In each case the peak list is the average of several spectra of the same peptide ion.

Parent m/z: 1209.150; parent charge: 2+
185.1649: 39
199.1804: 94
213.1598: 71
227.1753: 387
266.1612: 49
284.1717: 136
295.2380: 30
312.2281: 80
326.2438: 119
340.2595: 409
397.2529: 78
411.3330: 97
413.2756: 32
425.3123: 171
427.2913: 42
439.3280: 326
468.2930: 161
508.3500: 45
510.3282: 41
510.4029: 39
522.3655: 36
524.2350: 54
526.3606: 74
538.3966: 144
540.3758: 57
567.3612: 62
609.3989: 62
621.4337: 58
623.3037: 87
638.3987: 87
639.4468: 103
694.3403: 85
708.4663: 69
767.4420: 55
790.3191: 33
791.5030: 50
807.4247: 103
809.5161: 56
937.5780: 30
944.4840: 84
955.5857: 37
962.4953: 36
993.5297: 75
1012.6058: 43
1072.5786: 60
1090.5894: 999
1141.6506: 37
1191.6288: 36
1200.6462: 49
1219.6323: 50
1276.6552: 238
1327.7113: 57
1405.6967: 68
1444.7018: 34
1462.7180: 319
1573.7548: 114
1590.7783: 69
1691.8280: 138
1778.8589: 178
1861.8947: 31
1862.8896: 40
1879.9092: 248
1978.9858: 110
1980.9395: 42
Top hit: LLIVVTSTQGEGEPPEEAVALHK
Match probability: 99%
PTMs: none
From protein: Sulfite reductase [NADPH] flavoprotein alpha-component (cysJ, P38038)
Protein positions: 111-133
Labelled peaks: int(IV-CO) at 185.1649; a2 at 199.1804; int(IV) at 213.1598; b2 at 227.1753; y2-H2O at 266.1612; y2 at 284.1717; int(IVV) at 312.2281; int(LIV) at 326.2438; b3 at 340.2595; y3 at 397.2529; a4 at 411.3330; int(IVVT) at 413.2756; int(LIVV) at 425.3123; b4 at 439.3280; y4 at 468.2930; a5 at 510.4029; int(PPEEA) at 524.2350; b5 at 538.3966; y5 at 567.3612; b6-H2O at 621.4337; int(PPEEAV) at 623.3037; y6 at 638.3987; b6 at 639.4468; y13-H2O 2+ at 694.3403; b7-H2O at 708.4663; y7 at 767.4420; b8-H2O at 809.5161; b9-H2O at 937.5780; b9 at 955.5857; y9 at 993.5297; b10 at 1012.6058; y10-H2O at 1072.5786; y10 at 1090.5894; b11 at 1141.6506; precursor-NH3 2+ at 1200.6462; y11 at 1219.6323; y12 at 1276.6552; b13 at 1327.7113; y13 at 1405.6967; y14-H2O at 1444.7018; y14 at 1462.7180; y15-NH3 at 1573.7548; y15 at 1590.7783; y16 at 1691.8280; y17 at 1778.8589; y18-H2O at 1861.8947; y18-NH3 at 1862.8896; y18 at 1879.9092; y19 at 1978.9858

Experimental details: The sample originates from Escherichia coli. Peptides were fragmented with HCD.